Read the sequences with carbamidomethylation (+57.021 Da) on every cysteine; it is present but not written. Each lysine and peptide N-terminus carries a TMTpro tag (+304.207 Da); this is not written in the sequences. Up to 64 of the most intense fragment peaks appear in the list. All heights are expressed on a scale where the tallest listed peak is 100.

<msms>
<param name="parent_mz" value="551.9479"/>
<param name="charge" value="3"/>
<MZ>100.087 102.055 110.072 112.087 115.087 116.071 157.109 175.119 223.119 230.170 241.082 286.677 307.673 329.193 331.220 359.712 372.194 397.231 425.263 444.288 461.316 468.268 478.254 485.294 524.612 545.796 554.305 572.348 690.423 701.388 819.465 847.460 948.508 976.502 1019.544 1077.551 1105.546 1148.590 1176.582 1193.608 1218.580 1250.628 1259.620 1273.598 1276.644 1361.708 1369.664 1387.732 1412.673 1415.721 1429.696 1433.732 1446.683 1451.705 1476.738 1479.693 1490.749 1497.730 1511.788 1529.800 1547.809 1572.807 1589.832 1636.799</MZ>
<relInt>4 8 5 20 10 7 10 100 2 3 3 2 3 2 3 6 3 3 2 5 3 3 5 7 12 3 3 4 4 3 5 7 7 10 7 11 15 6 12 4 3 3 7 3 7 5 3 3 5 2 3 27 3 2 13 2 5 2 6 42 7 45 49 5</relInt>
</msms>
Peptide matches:
- RQEEEEAM[Oxidation]RR | 99%
Modified residues: oxidation on M8
Backbone bonds with an ion: 8 of 9
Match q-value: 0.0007
Taxon: Homo sapiens
Ions assigned: 175.119 = y1; 331.220 = y2; 478.254 = y3; 461.316 = b1; 359.712 = b3^2; 847.460 = b4; 976.502 = b5; 1105.546 = b6; 1176.582 = b7; 157.109 = y1-18; 485.294 = y4-64; 572.348 = b2-17; 286.677 = b2-17^2; 701.388 = b3-17; 1259.620 = b8-64; 1415.721 = b9-64; 690.423 = a3; 819.465 = a4; 948.508 = a5; 1077.551 = a6; 1148.590 = a7; 102.055 = imm E; 112.087 = imm R-17

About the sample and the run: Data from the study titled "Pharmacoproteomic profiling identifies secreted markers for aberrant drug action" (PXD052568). Species sampled: Homo sapiens. Experimental condition: strain: HepaRG. Proteolysis was carried out with trypsin.